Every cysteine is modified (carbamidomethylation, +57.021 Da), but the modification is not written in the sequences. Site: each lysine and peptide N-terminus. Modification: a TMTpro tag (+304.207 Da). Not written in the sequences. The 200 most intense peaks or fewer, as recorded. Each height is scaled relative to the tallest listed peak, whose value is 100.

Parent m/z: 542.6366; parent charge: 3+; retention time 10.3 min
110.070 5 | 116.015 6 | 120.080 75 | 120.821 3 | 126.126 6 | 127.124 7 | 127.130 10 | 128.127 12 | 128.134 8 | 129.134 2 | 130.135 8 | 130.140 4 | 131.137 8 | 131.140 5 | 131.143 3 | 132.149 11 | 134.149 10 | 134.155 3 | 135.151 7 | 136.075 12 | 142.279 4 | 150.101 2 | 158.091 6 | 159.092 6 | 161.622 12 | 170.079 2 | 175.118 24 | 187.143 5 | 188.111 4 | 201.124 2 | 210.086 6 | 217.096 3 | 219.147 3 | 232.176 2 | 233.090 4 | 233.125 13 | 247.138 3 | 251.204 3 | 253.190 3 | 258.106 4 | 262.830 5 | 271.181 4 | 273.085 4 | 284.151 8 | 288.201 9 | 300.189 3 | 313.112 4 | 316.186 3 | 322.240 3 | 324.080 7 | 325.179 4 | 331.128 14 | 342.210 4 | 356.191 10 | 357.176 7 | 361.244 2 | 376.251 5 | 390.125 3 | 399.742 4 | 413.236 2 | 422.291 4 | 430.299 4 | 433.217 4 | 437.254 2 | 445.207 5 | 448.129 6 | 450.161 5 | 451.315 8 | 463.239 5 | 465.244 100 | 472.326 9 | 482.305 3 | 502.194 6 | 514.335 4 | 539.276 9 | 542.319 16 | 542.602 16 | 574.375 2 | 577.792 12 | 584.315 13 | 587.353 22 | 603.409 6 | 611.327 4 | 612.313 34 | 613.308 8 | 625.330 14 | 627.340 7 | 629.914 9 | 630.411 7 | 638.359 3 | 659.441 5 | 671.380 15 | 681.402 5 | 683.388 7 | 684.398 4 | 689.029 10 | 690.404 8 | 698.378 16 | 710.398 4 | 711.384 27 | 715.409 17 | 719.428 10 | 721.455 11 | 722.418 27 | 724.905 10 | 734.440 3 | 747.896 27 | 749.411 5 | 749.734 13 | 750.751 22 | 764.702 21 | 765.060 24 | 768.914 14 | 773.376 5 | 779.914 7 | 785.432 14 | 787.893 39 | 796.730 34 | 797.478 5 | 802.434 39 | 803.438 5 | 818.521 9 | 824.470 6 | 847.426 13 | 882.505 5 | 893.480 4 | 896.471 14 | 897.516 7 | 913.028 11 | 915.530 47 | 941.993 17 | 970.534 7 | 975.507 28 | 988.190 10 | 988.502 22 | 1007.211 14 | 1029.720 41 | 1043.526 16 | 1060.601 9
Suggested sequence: CFVLSQDLAIR (0.99)
PTMs: only the fixed ones
Formula: C66[13C]7H121N17[15N]2O20S
Monoisotopic mass: 1624.8932 Da
Error: -3.2 ppm
Cleavages seen: 9 of 10
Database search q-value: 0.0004
Protein's organism: Homo sapiens
Measured neutral mass: 1624.888 Da
Residues whose order the peaks leave open: L8-A9
Explained peaks: 120.08: imm(F), 126.13: reporter, 127.12: reporter, 127.13: reporter, 128.13: reporter, 128.13: reporter, 129.13: reporter, 130.14: reporter, 130.14: reporter, 131.14: reporter, 131.14: reporter, 131.14: reporter, 132.15: reporter, 134.15: reporter, 134.16: reporter, 135.15: reporter, 158.09: y1-NH3, 175.12: y1, 271.18: y2-NH3, 288.20: y2, 300.19: VLS internal, 342.21: y3-NH3, 357.18: QDL internal, 413.24: DLAI internal, 437.25: a1, 465.24: b1, 472.33: y4, 584.32: a2, 587.35: y5, 612.31: b2, 683.39: a3, 698.38: y6-NH3, 711.38: b3, 715.41: y6, 802.43: y7, 803.44: y7 13C, 824.47: b4, 893.48: b5-H2O, 897.52: y8-H2O, 915.53: y8

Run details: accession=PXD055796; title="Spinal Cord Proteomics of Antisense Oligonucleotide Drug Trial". The sample originates from Homo sapiens. Sample details: run type: fraction series; material: spinal cord tissue; extract: high-pH reversed-phase peptide fraction; fraction: 05. Protease used: trypsin. Which instrument and fragmentation? Orbitrap Astral and HCD.